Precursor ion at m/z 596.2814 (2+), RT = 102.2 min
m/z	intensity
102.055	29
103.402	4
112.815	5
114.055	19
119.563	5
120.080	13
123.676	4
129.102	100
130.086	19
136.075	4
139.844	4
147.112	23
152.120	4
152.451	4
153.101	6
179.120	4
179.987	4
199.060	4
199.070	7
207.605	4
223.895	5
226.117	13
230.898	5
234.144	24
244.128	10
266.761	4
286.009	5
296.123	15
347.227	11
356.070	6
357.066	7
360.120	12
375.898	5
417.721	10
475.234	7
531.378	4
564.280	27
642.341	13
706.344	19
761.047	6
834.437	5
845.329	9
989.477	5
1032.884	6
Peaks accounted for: 102.055 E immonium, 114.055 b_1, 129.102 y_1-H2O, 130.086 y_1-NH3, 147.112 y_1, 234.144 y_2, 347.227 y_3, 360.120 internal PM(+15.99)D, 417.721 y_7^2+, 475.234 y_8^2+, 564.280 p-CH4SO^2+, 642.341 y_6-CH4SO, 706.344 y_6, 834.437 y_7, 845.329 b_7
First choice: (+42.01)-AEDKPM(+15.99)DISK
Match probability: 0.99
Formula: C49H82N12O20S; Monoisotopic mass: 1190.5489 Da; Precursor mass error: -0.6 ppm; Matched intensity: 66%; Bond coverage: 7 of 9; Source protein: ADP/ATP translocase (Bm6046, A0A0H5S8N9); Location: 2-11; Species: Brugia malayi; Measured neutral mass: 1190.548 Da

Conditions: Species: Brugia malayi. Sample conditions: material: whole worms; time: adult male; treatment: PNGase F deglycosylation in 18O water; extract: total tryptic peptides (no enrichment). The peptides result from digestion with trypsin. Measurements were performed with Q Exactive as the instrument.